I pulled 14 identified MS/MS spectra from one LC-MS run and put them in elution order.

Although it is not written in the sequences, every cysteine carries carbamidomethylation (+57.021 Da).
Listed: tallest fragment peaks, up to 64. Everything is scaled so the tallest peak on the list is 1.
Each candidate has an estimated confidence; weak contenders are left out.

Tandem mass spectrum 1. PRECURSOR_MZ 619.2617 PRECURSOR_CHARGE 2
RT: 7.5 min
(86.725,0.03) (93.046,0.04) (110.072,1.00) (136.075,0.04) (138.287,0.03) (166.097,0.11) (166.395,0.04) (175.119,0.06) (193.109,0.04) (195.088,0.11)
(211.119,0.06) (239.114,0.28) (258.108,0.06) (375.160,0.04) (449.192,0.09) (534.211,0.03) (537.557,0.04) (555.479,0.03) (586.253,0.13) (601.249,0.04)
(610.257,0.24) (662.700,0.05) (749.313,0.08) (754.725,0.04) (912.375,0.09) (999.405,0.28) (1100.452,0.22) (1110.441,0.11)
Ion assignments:
175.119	y1 +R
449.192	y4 +GGC
586.253	y5 +H
749.313	y6 +Y
375.160	y6++
912.375	y7 +Y
999.405	y8 +S
1100.452	y9 +T
239.114	b2 +HT
211.119	a2
610.257	parent-H2O++
195.088	HG internal
110.072	imm H
136.075	imm Y
Best match: HTSYYHGGCR
Reliability: 0.99
Could also be: -
Measured neutral mass: 1236.509 Da

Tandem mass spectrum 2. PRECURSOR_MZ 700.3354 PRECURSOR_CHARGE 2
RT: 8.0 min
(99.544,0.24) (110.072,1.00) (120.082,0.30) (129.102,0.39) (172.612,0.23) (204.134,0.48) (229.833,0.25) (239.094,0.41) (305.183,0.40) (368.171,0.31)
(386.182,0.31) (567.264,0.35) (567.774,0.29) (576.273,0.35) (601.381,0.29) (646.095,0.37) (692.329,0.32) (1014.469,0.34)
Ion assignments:
204.134	y2 +GK
305.183	y3 +T
1014.469	y9
576.273	y10++ +H
386.182	b3 +FTH
129.102	y1-H2O
567.264	y10-H2O++
368.171	b3-H2O
110.072	imm H
120.082	imm F
Best match: FTHTHDVEQTGK
Reliability: 0.90
Could also be: -
Measured neutral mass: 1398.656 Da

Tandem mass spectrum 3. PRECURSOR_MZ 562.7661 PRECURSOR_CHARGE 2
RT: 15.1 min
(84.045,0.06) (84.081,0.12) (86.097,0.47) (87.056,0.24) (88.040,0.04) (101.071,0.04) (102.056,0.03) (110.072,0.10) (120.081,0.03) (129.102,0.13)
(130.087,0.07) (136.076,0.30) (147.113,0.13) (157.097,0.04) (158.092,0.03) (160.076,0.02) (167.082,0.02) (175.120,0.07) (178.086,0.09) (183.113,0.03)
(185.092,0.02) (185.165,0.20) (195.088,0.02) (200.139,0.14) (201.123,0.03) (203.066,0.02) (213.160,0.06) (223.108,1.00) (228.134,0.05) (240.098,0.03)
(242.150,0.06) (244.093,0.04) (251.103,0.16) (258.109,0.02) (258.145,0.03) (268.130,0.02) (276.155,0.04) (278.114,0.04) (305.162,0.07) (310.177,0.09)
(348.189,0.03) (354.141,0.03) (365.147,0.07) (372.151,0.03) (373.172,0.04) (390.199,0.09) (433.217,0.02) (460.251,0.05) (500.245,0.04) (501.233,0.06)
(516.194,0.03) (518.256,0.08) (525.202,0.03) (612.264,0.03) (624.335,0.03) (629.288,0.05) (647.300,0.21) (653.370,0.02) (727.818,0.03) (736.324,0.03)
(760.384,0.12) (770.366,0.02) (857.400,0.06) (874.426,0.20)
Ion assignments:
147.113	y1 +K
276.155	y2 +E
390.199	y3 +N
518.256	y4 +Q
647.300	y5 +E
760.384	y6 +I
874.426	y7 +N
251.103	b2 +SY
365.147	b3 +N
129.102	y1-H2O
130.087	y1-NH3
258.145	y2-H2O
373.172	y3-NH3
500.245	y4-H2O
501.233	y4-NH3
629.288	y5-H2O
857.400	y7-NH3
223.108	a2
200.139	NI-CO internal
228.134	NI internal
240.098	EQ-H2O internal
244.093	NE internal
258.109	EQ internal
278.114	YN internal
354.141	EQN-H2O internal
372.151	EQN internal
84.045	imm E-H2O
84.081	imm K-NH3
86.097	imm L/I
87.056	imm N
101.071	imm Q
102.056	imm E
136.076	imm Y
Best match: SYNIEQNEK
Reliability: 0.99
Could also be: -
Measured neutral mass: 1123.518 Da

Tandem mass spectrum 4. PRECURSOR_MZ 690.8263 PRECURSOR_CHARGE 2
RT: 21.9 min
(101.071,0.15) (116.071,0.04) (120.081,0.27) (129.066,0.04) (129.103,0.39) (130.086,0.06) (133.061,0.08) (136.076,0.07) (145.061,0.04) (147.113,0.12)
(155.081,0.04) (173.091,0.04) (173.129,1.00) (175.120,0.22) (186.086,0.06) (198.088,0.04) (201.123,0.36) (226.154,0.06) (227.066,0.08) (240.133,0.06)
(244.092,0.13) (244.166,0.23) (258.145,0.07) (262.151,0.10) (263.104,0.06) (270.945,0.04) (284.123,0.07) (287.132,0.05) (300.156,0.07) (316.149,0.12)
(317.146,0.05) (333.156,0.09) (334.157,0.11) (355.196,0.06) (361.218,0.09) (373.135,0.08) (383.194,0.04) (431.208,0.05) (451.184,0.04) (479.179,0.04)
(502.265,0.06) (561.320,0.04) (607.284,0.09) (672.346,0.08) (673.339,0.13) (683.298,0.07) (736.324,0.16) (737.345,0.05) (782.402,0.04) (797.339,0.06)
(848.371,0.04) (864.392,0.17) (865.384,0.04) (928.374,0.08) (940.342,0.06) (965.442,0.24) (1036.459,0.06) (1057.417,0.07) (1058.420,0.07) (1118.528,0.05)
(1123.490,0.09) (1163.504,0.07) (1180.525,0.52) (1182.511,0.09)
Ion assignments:
175.120	y1 +R
262.151	y2 +S
361.218	y3 +V
607.284	y5 +MD
736.324	y6 +E
864.392	y7 +Q
965.442	y8 +T
1036.459	y9 +A
1123.490	y10 +S
1180.525	y11 +G
201.123	b2 +TV
258.145	b3 +G
1163.504	y11-NH3
240.133	b3-H2O
173.129	a2
145.061	GS internal
155.081	AT-H2O internal
173.091	AT internal
317.146	GSAT internal
101.071	imm Q
Best match: TVGSATQEMDVSR
Reliability: 0.99
Could also be: -
Measured neutral mass: 1379.638 Da

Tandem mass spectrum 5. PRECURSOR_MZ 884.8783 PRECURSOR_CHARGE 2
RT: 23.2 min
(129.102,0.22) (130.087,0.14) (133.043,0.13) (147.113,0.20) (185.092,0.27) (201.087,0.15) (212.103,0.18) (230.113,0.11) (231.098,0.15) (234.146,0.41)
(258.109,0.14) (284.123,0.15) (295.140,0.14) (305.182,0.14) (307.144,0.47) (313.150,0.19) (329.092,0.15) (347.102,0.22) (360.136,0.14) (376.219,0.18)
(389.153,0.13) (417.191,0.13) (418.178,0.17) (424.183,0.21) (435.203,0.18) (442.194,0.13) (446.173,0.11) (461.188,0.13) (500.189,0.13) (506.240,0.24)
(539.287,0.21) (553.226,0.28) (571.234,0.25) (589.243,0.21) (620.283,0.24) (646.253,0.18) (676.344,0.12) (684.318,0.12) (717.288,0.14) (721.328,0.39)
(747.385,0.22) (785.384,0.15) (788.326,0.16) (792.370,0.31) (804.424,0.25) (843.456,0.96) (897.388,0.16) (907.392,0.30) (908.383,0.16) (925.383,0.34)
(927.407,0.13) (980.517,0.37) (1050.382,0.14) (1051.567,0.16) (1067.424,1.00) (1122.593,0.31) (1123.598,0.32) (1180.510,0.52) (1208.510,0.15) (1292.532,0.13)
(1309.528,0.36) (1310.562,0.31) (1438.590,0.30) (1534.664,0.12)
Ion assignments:
147.113	y1 +K
307.144	y2 +C
435.203	y3 +Q
506.240	y4 +A
620.283	y5 +N
721.328	y6 +T
792.370	y7 +A
907.392	y8 +D
1067.424	y9 +C
1180.510	y10 +I
1438.590	y12 +EE
230.113	b3 +AGT
589.243	b6 +TEE
129.102	y1-H2O
130.087	y1-NH3
417.191	y3-H2O
418.178	y3-NH3
1292.532	y11-NH3
212.103	b3-H2O
313.150	b4-H2O
442.194	b5-H2O
571.234	b6-H2O
684.318	b7-H2O
231.098	TE internal
347.102	CDA internal
360.136	AQC internal
461.188	TTEE internal
133.043	imm C(cam)
Best match: AGTTEEICDATNAQCK
Reliability: 0.99
Could also be: -
Measured neutral mass: 1767.742 Da
Probably mixed in: AEGCEVAAHPADIAAASK, 2+, precursor 884.42. Ions: b2 201.087, y2 234.146, b3 258.109, y3 305.182, y4 376.219, b6 646.253, b7 717.288, b8 788.326, y9 843.456, b9 925.383, y10 980.517, y12 1122.593

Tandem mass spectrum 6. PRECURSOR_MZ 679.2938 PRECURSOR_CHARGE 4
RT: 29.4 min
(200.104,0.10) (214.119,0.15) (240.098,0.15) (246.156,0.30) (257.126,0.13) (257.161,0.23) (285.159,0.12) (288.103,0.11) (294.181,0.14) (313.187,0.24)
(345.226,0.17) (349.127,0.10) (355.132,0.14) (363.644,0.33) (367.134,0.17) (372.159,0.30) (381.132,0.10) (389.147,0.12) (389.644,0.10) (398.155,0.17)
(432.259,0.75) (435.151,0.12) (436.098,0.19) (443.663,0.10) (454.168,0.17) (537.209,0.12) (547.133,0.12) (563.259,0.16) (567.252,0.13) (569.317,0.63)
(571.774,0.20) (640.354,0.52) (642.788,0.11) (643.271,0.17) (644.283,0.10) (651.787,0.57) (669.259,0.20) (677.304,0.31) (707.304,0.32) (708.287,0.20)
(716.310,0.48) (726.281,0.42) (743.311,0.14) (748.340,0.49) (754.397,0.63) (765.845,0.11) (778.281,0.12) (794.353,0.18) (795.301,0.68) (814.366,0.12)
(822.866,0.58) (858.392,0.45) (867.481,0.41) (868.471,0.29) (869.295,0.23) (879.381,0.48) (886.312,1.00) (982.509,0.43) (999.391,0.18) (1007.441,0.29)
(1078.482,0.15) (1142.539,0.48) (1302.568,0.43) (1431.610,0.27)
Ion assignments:
246.156	y2 +AR
345.226	y3 +V
432.259	y4 +S
569.317	y5 +H
285.159	y5++
640.354	y6 +A
754.397	y7 +N
867.481	y8 +L
982.509	y9 +D
1142.539	y10 +C
571.774	y10++
1302.568	y11 +C
651.787	y11++
1431.610	y12 +E
716.310	y12++
765.845	y13++ +V
794.353	y14++ +G
822.866	y15++ +G
858.392	y16++ +A
367.134	b3 +NDH
454.168	b4 +S
669.259	b6 +TN
726.281	b7 +G
363.644	b7++
886.312	b8 +C
443.663	b8++
999.391	b9 +I
563.259	y10-NH3++
642.788	y11-H2O++
643.271	y11-NH3++
707.304	y12-H2O++
349.127	b3-H2O
537.209	b5-H2O
355.132	b7-NH3++
435.151	b8-NH3++
214.119	GGV internal
389.147	VEC internal
436.098	CCD internal
Best match: NDHSTNGCIAGGVECCDLNAHSVAR
Reliability: 0.99
Could also be: -
Measured neutral mass: 2713.146 Da

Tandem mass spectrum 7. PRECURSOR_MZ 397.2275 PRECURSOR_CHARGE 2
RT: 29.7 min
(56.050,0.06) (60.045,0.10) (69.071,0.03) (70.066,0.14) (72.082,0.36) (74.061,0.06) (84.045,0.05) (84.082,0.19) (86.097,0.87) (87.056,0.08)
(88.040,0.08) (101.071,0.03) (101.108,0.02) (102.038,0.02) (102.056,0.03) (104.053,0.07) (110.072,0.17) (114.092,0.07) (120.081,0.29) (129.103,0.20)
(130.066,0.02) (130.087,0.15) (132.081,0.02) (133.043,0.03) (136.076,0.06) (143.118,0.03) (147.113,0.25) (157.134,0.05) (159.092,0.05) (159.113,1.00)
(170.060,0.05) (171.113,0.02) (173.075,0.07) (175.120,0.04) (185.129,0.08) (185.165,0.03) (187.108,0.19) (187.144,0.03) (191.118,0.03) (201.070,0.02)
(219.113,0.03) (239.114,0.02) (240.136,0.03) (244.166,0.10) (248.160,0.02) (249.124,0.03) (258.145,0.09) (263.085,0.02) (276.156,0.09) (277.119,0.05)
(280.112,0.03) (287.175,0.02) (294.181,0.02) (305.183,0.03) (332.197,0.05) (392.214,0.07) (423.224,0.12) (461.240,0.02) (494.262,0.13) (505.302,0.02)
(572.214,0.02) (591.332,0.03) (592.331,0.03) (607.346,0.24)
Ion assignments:
147.113	y1 +K
276.156	y2 +E
423.224	y3 +F
494.262	y4 +A
607.346	y5 +L
187.108	b2 +SV
129.103	y1-H2O
130.087	y1-NH3
258.145	y2-H2O
60.045	a1
159.113	a2
157.134	LA-CO internal
185.129	LA internal
191.118	AF-CO internal
219.113	AF internal
249.124	FE-CO internal
277.119	FE internal
332.197	LAF internal
461.240	LAFE internal
72.082	imm V
84.045	imm E-H2O
84.082	imm K-NH3
86.097	imm L/I
101.108	imm K
102.056	imm E
120.081	imm F
Best match: SVLAFEK
Reliability: 0.98
Could also be: -
Measured neutral mass: 792.440 Da
Probably mixed in: DGDHFLISGTK, 3+, precursor 397.20. Ions: y2 248.160, y3 305.183, y4 392.214, y5 505.302, b5 572.214

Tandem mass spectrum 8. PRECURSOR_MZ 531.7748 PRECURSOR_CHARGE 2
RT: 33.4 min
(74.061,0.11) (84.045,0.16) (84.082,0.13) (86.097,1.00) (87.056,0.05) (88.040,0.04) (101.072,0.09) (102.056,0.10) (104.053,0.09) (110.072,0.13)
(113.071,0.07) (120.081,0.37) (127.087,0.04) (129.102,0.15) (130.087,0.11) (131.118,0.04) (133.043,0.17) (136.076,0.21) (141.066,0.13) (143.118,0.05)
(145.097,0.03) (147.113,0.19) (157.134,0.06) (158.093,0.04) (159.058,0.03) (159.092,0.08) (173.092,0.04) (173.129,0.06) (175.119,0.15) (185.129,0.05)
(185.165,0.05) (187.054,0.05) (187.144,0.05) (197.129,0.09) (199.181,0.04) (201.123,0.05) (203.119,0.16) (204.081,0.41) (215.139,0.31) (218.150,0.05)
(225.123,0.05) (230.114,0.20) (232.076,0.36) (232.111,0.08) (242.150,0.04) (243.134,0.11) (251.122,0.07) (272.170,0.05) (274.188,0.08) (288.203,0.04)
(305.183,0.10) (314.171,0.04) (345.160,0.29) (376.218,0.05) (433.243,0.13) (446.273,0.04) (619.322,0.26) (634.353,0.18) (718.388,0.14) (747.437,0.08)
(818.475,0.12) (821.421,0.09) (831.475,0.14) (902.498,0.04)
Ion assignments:
147.113	y1 +K
218.150	y2 +A
305.183	y3 +S
376.218	y4 +A
433.243	y5 +G
619.322	y6 +W
718.388	y7 +V
831.475	y8 +L
232.076	b2 +CA
345.160	b3 +L
129.102	y1-H2O
130.087	y1-NH3
201.123	y2-NH3
133.043	a1
204.081	a2
157.134	AL-CO internal
185.129	AL internal
230.114	ASA internal
84.082	imm K-NH3
86.097	imm L/I
159.092	imm W
Best match: CALVWGASAK
Reliability: 0.99
Could also be: -
Measured neutral mass: 1061.535 Da
Probably mixed in: ELALTSGTIR, 2+, precursor 530.81. Ions: y1 175.119, b2 243.134, y2 288.203, b3 314.171, y4 446.273, y6 634.353, y7 747.437, y8 818.475

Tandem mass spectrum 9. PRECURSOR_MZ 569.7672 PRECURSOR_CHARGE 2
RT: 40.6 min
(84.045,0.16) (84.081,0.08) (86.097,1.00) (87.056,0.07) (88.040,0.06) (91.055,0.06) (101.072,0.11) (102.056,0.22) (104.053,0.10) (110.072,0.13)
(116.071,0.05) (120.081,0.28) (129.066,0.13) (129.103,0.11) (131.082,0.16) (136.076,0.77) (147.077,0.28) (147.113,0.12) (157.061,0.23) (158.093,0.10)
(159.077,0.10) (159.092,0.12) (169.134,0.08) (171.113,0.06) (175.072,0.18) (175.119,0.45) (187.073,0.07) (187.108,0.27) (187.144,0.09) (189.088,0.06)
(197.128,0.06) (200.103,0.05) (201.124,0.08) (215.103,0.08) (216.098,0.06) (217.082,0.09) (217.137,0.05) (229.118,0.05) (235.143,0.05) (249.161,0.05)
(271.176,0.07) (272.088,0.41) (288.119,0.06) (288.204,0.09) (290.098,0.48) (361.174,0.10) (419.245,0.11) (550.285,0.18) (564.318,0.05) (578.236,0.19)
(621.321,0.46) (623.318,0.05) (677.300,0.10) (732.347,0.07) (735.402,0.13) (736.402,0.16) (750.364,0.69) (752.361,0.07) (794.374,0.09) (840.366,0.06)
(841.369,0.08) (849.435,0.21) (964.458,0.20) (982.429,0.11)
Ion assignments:
175.119	y1 +R
288.204	y2 +L
419.245	y3 +M
550.285	y4 +M
621.321	y5 +A
750.364	y6 +E
849.435	y7 +V
964.458	y8 +D
175.072	b2 +SS
290.098	b3 +D
158.093	y1-NH3
271.176	y2-NH3
157.061	b2-H2O
272.088	b3-H2O
147.077	a2
187.108	DV-CO internal
201.124	VE-CO internal
215.103	DV internal
229.118	VE internal
84.045	imm E-H2O
86.097	imm L/I
88.040	imm D
102.056	imm E
104.053	imm M
Best match: SSDVEAMMLR
Reliability: 0.99
Could also be: -
Measured neutral mass: 1137.520 Da

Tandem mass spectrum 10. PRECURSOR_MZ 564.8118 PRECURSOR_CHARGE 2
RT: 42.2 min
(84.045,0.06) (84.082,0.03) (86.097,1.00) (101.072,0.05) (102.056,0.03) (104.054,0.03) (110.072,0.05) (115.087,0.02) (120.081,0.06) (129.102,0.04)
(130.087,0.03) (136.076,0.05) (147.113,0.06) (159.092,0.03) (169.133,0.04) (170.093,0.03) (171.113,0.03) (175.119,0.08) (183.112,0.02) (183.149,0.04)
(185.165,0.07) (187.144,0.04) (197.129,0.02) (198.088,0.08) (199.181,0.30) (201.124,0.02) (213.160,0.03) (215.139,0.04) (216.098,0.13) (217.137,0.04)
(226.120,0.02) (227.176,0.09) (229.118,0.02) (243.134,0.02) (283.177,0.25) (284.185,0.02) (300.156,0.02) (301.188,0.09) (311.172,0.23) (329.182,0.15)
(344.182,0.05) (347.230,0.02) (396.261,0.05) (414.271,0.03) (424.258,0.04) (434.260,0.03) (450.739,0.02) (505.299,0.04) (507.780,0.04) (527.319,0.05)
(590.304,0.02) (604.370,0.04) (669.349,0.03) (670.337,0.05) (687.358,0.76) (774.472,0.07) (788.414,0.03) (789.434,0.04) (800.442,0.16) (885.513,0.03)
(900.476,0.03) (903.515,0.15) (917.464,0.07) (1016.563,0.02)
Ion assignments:
175.119	y1 +R
590.304	y4 +TWQ
687.358	y5 +P
344.182	y5++
800.442	y6 +I
216.098	b3 +GGT
329.182	b4 +I
669.349	y5-H2O
670.337	y5-NH3
198.088	b3-H2O
311.172	b4-H2O
424.258	b5-H2O
301.188	a4
187.144	TI-CO internal
197.129	TI-H2O internal
199.181	II-CO internal
215.139	TI internal
227.176	II internal
84.045	imm Q-NH3
86.097	imm L/I
101.072	imm Q
159.092	imm W
Best match: GGTIIPTWQR
Reliability: 0.99
Could also be: -
Measured neutral mass: 1127.609 Da

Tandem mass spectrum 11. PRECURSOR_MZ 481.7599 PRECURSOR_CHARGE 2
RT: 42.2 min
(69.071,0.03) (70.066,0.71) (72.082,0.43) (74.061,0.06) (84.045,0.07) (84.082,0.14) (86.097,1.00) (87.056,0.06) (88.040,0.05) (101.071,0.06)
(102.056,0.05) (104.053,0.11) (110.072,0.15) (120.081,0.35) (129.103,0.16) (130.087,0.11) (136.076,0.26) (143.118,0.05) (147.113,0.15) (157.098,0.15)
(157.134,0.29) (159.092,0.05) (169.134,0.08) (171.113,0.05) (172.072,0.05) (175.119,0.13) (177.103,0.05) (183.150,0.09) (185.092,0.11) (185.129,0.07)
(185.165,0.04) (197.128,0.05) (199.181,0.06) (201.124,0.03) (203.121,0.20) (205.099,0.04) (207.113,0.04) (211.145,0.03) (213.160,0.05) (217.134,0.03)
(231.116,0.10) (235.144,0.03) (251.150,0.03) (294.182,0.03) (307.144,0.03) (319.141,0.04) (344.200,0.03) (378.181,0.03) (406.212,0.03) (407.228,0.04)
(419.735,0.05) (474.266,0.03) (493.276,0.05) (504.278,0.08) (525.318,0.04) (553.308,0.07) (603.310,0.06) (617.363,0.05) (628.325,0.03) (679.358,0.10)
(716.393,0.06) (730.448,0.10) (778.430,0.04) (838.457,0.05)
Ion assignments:
147.113	y1 +K
294.182	y2 +F
493.276	y4 +AQ
679.358	y5 +W
778.430	y6 +V
185.092	b2 +SP
129.103	y1-H2O
130.087	y1-NH3
157.098	a2
70.066	imm P
72.082	imm V
84.045	imm Q-NH3
84.082	imm K-NH3
101.071	imm Q
120.081	imm F
159.092	imm W
Best match: SPVWAQFK
Reliability: 0.98
Could also be: -
Measured neutral mass: 961.505 Da
Probably mixed in: MVLIITDR, 2+, precursor 480.78. Ions: y1 175.119, b2 231.116, b3 344.200, y4 504.278, y5 617.363, y6 730.448

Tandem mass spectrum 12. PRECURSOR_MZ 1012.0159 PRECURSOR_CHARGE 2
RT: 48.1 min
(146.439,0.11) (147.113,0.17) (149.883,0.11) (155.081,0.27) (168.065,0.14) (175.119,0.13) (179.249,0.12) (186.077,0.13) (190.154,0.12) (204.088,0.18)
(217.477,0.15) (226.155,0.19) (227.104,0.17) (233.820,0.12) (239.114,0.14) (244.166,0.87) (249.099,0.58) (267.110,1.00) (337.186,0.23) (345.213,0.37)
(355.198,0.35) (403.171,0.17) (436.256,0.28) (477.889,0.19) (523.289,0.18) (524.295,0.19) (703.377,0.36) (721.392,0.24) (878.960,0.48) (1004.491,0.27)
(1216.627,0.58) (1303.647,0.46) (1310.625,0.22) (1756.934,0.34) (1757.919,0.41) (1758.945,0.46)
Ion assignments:
147.113	y1 +K
244.166	y2 +P
345.213	y3 +T
703.377	y6 +NML
1216.627	y11
1303.647	y12 +S
1756.934	y17
878.960	y17++
267.110	b2 +EH
226.155	y2-H2O
249.099	b2-H2O
403.171	b4-H2O
239.114	a2
155.081	PG internal
355.198	PGLS internal
Best match: EHPGLSVSPTLSDNMLTPK
Reliability: 0.90
Could also be: -
Measured neutral mass: 2022.017 Da

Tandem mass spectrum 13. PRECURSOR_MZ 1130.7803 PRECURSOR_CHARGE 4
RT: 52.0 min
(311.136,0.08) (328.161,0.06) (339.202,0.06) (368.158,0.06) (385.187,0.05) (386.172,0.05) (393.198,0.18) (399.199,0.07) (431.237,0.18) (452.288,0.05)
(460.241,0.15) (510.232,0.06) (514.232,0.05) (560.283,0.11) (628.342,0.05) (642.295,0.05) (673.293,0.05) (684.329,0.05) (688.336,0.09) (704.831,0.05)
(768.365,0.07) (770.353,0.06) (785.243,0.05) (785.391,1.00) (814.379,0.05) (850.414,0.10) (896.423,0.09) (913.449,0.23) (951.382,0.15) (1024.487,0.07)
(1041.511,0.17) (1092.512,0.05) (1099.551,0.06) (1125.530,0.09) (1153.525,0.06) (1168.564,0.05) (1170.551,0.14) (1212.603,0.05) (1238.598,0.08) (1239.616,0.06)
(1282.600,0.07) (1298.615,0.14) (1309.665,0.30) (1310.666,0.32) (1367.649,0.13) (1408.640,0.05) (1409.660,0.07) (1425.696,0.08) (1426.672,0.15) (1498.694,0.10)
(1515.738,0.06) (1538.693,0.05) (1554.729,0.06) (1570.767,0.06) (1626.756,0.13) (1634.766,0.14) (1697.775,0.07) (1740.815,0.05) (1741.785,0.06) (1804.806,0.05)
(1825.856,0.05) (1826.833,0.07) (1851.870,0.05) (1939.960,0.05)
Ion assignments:
431.237	y3 +QQR
560.283	y4 +E
688.336	y5 +Q
785.391	y6 +P
393.198	y6++
913.449	y7 +Q
1041.511	y8 +Q
1170.551	y9 +E
1298.615	y10 +Q
1426.672	y11 +Q
1554.729	y12 +Q
1740.815	y13 +W
1125.530	b9
1238.598	b10 +L
1367.649	b11 +E
684.329	b11++
1498.694	b12 +M
1626.756	b13 +Q
1697.775	b14 +A
1825.856	b15 +Q
768.365	y6-NH3
896.423	y7-NH3
1024.487	y8-NH3
1153.525	y9-NH3
1408.640	y11-H2O
1409.660	y11-NH3
704.831	y11-H2O++
1851.870	y14-NH3
1282.600	b22-NH3++
328.161	QAQ internal
385.187	QQQ internal
399.199	QAQA internal
Best match: AQAFWQQHQLEMQAQTQQAQAQAQWQQQEQQPQEQQR
Reliability: 0.99
Could also be: -
Measured neutral mass: 4519.092 Da

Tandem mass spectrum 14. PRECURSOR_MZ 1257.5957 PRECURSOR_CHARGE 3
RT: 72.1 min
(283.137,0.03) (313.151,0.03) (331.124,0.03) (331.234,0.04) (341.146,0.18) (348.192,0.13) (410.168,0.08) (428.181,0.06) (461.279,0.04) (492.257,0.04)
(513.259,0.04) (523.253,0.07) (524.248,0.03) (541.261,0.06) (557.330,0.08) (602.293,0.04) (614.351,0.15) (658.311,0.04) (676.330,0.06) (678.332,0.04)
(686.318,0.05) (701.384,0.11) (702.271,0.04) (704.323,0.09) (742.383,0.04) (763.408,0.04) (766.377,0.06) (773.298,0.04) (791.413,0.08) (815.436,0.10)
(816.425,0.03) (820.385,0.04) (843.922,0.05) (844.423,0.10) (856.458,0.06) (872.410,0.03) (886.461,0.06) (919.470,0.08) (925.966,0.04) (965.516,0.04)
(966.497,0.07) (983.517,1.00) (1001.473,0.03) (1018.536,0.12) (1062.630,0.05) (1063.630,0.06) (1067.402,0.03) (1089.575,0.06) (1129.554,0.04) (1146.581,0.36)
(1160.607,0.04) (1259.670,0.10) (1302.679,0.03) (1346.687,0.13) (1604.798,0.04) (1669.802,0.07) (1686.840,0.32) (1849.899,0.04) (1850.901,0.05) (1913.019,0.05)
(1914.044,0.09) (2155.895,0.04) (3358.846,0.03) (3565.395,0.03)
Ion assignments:
331.234	y3 +LAK
557.330	y5 +PE
614.351	y6 +G
701.384	y7 +S
815.436	y8 +N
886.461	y9 +A
983.517	y10 +P
492.257	y10++
1146.581	y11 +Y
1259.670	y12 +L
1686.840	y16
843.922	y16++
1849.899	y17 +Y
348.192	b3 +AIY
461.279	b4 +L
791.413	b7 +SGW
919.470	b8 +Q
1018.536	b9 +V
1089.575	b10 +A
1160.607	b11 +A
1346.687	b13 +DA
965.516	y10-H2O
966.497	y10-NH3
1129.554	y11-NH3
1669.802	y16-NH3
331.124	DQS internal
341.146	PDQ internal
428.181	PDQS internal
524.248	PANSGP internal
541.261	PDQSL internal
704.323	PDQSLY internal
844.423	y16++ 13C
1850.901	y17 13C
Best match: AIYLSGWQVAADANSAGDMYPDQSLYPANSGPELAK
Reliability: 0.99
Could also be: -
Measured neutral mass: 3769.765 Da

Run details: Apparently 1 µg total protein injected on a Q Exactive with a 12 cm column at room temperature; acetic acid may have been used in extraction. Digested with trypsin. The spectra were recorded with HCD fragmentation.